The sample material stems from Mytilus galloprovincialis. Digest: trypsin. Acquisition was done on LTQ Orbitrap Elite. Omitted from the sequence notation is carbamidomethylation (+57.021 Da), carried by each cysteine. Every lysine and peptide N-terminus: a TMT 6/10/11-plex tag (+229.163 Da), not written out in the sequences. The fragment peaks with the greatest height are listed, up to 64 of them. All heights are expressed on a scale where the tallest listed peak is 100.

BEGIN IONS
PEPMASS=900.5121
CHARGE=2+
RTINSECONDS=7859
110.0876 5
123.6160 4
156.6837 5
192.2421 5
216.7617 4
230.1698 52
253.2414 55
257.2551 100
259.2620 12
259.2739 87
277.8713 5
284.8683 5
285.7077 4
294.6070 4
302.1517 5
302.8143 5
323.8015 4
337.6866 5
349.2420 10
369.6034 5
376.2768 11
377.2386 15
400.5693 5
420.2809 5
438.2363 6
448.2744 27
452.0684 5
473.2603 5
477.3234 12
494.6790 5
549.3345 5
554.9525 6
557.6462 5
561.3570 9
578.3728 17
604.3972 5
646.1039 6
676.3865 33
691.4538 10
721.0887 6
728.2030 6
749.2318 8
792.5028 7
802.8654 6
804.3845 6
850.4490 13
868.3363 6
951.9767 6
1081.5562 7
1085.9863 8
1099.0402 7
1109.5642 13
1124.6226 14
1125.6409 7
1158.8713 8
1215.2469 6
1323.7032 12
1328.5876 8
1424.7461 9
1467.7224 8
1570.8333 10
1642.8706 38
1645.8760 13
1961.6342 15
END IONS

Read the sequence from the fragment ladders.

Charge 2+ and m/z 900.5121 put the neutral mass of the precursor at 1799.010 Da.

The y ions, taken from the C-terminus, build up from water plus a proton (19.018):
y1 376.2768: +357.2590 = K(+229.16)
y2 477.3234: +101.0466 = T
y3 578.3728: +101.0494 = T
y4 691.4538: +113.0810 = L/I
y5 792.5028: +101.0490 = T
y(n) 1124.6226: +332.1198 = a stretch that the mass alone does not identify
From the last y ion up to MH+: 675.39 = a stretch that the mass alone does not identify

The b-ion series, read from the N-terminus, with a start of 1.007 (one proton):
b1 377.2386: +376.2313 = F with the terminal +229.16
b2 448.2744: +71.0358 = A
b3 561.3570: +113.0826 = L/I
b4 676.3865: +115.0295 = D
b6 850.4490: +174.0625 = perhaps S + S
b(n) 1109.5642: +259.1152 = a gap that may be C(+57.02) + V, or M + Q (this step gives no order)
b(n) 1323.7032: +214.1390 = a gap that may be L/I + T (this step gives no order)
b(n) 1424.7461: +101.0429 = T
What remains between the final b ion and the whole peptide (MH+, less water)? 357.26 = K(+229.16)

Between the cleavages of b 850.4490 and y 792.5028, by the precursor mass: 158.07 = a gap that may be A + S, or G + T (this step gives no order)

Sequence with mass gaps: FALD[174.0625 Da][158.07 Da]TLTTK. Mass does not tell L from I, so L stands for either.

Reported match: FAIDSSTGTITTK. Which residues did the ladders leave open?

SS accounts for the 174.0625 gap (calc. 174.064).
TG accounts for the 158.07 gap (calc. 158.069).
The peptide's calculated mass is 1799.008 Da.

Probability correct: 0.99
Labelled peaks:
230.17,cleaved tag
349.24,a1
376.28,y1
377.24,b1
420.28,a2
448.27,b2
477.32,y2
561.36,b3
578.37,y3
676.39,b4
691.45,y4
792.50,y5
850.45,b6
1109.56,b9
1124.62,y9
1323.70,b11
1424.75,b12